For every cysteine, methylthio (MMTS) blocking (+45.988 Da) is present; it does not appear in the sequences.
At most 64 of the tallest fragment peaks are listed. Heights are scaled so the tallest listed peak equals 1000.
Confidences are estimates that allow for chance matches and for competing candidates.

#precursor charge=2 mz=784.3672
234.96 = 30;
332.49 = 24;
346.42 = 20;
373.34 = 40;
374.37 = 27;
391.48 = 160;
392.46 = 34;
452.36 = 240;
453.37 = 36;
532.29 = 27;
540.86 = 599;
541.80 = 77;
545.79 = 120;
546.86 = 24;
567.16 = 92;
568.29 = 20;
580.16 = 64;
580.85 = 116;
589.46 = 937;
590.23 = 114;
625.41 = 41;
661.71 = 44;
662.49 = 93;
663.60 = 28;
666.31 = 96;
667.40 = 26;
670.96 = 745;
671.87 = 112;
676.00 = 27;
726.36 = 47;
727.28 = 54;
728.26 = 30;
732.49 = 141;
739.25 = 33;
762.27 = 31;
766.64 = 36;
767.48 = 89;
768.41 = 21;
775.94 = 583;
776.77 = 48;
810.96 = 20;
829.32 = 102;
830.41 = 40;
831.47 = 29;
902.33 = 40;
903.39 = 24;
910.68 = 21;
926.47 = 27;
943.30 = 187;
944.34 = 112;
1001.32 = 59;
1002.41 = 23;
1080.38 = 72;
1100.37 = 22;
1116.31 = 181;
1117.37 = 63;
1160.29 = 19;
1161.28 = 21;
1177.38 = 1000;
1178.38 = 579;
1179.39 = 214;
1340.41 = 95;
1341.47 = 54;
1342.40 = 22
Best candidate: NIYPHNYVDYNR, 99%
Modifications: none | Calculated monoisotopic mass: 1566.7215 Da | Error: -1.1 ppm | Bond coverage: 9 of 11 | From protein: Myofilin (BEMITA_LOCUS5618, A0A9P0AAH1) | Organism: Bemisia tabaci | Measured neutral mass: 1566.720 Da | Residues whose order the peaks leave open: Y10-R12
Matched peaks: 452.36 y3, 567.16 y4, 666.31 y5, 829.32 y6, 943.30 y7, 1080.38 y8, 540.86 y8++, 1177.38 y9, 589.46 y9++, 1340.41 y10, 670.96 y10++, 727.28 y11++, 625.41 b5, 739.25 b6, 902.33 b7, 1001.32 b8, 1116.31 b9, 1160.29 y9-NH3, 453.37 y3 isotope, 568.29 y4 isotope, 667.40 y5 isotope, 830.41 y6 isotope, 903.39 b7 isotope, 944.34 y7 isotope, 1002.41 b8 isotope, 1117.37 b9 isotope, 1178.38 y9 isotope, 1341.47 y10 isotope

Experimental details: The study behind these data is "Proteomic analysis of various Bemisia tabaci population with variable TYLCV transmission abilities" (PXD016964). Sample: Bemisia tabaci. Recorded for this sample: material: whole adult insects; medium: cotton seedlings. Digestion of the proteins employed trypsin. The mass spectrometer used for acquisition was LTQ Orbitrap Velos. Fragment tolerance: 0.5 m/z.